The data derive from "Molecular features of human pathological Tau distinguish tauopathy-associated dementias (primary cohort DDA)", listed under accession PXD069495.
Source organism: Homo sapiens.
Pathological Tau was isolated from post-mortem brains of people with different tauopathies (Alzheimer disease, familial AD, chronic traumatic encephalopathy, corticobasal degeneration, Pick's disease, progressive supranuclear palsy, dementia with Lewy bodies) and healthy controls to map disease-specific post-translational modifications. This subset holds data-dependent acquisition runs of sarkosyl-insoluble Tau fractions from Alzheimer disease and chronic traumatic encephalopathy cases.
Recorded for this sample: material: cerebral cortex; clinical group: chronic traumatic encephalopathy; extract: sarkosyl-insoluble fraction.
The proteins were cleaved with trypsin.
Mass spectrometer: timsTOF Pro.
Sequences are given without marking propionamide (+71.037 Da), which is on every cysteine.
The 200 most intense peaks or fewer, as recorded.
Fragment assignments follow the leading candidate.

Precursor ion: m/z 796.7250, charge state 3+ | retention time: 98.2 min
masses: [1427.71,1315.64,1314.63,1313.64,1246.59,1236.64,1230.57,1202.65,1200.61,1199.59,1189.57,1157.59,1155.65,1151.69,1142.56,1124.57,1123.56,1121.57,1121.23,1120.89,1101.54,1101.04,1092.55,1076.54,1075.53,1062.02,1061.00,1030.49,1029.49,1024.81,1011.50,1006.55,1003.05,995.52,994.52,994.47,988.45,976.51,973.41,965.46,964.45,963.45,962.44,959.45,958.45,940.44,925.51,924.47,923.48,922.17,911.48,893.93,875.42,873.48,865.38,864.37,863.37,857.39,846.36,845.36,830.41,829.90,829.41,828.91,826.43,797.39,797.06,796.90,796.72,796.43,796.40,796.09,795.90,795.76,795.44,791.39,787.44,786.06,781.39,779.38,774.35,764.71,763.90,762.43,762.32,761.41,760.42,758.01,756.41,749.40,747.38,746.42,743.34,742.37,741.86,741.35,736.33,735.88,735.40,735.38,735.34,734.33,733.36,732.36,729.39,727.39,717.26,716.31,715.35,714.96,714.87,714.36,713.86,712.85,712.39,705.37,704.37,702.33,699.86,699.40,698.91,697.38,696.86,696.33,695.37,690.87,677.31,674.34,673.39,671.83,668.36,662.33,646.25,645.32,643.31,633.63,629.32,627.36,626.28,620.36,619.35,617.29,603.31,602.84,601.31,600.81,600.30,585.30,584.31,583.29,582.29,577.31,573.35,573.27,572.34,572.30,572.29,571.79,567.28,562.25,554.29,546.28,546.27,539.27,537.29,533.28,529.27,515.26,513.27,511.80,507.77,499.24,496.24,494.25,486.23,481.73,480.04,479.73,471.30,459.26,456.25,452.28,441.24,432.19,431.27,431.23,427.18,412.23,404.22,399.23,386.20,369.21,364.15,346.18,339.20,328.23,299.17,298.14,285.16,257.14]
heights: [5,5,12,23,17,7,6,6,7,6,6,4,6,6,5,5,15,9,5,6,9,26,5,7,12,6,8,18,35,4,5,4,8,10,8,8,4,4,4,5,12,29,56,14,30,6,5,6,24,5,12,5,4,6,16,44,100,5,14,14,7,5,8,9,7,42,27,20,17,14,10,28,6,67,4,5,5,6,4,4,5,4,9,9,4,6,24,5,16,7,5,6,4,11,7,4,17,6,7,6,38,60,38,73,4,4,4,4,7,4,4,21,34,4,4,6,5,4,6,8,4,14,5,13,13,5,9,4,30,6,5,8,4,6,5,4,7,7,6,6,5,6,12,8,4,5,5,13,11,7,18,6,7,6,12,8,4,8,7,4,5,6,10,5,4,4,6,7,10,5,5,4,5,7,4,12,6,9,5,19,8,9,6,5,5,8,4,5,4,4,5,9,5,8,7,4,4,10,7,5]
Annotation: int(LGN) (285.16); int(PEA) (298.14); int(SFE) (364.15); b4 (369.21); int(LVEG) (399.23); int(EPEA) (427.18); y7²⁺ (432.19); b5 (456.25); y8²⁺ (481.73); y9-H2O²⁺ (529.27); y4 (546.27); int(PEALGN) (582.29); int(PEALGN) 13C (583.29); b6-H2O (585.30); b6 (603.31); y12-NH3²⁺ (671.83); y5 (677.31); b7 (732.36); b7 13C (733.36); y6 (734.33); y6 13C (735.34); precursor³⁺ (796.72); precursor³⁺ 13C (797.06); precursor³⁺ 13C2 (797.39); y15²⁺ (828.91); y15²⁺ 13C (829.41); y15²⁺ 13C2 (829.90); y15²⁺ 13C3 (830.41); y7-H2O (845.36); y7-H2O 13C (846.36); y7 (863.37); y7 13C (864.37); y7 13C2 (865.38); b9-H2O (940.44); b9 (958.45); b9 13C (959.45); y8 (962.44); y8 13C (963.45); y8 13C2 (964.45); y8 13C3 (965.46); b10 (1029.49); y19²⁺ (1061.00); y9 (1075.53); y9 13C (1076.54); y10 (1189.57); b12 (1199.59); y11 (1246.59); b13 (1313.64); b13 13C (1314.63); b13 13C2 (1315.64)
Call: PGLTSFEPEALGNLVEGMDFHK
Conf.: 99%
PTMs: none | Elemental formula: C107H162N26O34S | Calculated mass: 2387.1467 Da | Explained intensity: 44% | Cleavages seen: 15 of 21 | Protein match: Calcium/calmodulin-dependent protein kinase type II subunit gamma (CAMK2G, Q13555) | Protein positions: 455-476 | Observed mass: 2387.153 Da | Residues whose order the peaks leave open: P1-L3, P8-E9, D19-K22